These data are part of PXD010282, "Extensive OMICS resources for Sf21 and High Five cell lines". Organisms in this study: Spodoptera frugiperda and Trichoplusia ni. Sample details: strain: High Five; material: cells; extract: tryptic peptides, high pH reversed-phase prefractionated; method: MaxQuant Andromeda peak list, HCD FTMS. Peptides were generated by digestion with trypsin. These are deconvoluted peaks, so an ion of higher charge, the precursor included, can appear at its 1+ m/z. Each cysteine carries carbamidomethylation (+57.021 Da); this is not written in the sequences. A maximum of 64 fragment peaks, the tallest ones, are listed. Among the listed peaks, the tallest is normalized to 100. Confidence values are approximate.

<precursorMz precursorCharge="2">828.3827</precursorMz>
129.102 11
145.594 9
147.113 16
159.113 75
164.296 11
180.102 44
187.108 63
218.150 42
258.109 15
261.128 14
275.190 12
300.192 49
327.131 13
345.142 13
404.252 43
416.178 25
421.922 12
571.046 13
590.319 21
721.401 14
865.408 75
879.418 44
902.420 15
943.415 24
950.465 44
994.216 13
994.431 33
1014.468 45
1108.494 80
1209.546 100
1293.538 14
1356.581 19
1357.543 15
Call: SVLM(ox)TNEGW(diox)ADSVAK
Confidence: 90%
Molecular formula: C69H110N18O27S
Calculated monoisotopic mass: 1654.7509 Da
Matched intensity: 61%
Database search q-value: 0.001
Residues whose order the peaks leave open: S1-V2, N6-E7, G8-W9, A10-D11, S12-V13
Fragment matches:
  1209.546 y11
  1108.494 y10
  159.113 a2
  865.408 y8
  187.108 b2
  300.192 b3
  404.252 y4
  218.150 y2
  590.319 y6
  1356.581 y12
  147.113 y1
  261.128 LM(ox) internal
  345.142 TNE internal
  327.131 TNE-H2O internal
  129.102 y1-H2O